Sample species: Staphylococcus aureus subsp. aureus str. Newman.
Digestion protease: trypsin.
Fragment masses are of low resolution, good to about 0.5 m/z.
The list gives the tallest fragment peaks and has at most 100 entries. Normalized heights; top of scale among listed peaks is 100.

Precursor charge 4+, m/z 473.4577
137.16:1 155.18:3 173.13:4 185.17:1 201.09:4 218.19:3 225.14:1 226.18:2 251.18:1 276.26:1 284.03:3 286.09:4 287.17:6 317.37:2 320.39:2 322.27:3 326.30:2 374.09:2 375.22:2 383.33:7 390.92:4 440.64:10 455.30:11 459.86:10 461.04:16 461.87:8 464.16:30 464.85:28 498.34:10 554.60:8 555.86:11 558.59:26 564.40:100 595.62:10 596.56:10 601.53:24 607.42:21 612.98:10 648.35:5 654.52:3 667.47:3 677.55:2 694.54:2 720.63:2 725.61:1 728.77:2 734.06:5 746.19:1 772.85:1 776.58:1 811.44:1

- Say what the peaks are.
  322.27 = y2+ +HR(+10) | 218.19 = y3++ +I | 383.33 = y6++ +NTD | 498.34 = y8++ +DD | 555.86 = y9++ +D | 612.98 = y10++ +N | 677.55 = y11++ +E | 734.06 = y12++ +L | 607.42 = y15+++ +ESH | 201.09 = b2+ +AE | 667.47 = b6+ | 173.13 = a2+ | 440.64 = y7++ or b8-NH3++

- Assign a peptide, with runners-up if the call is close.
  1. AESHLENDDDNTDIHR(+10), probability 99%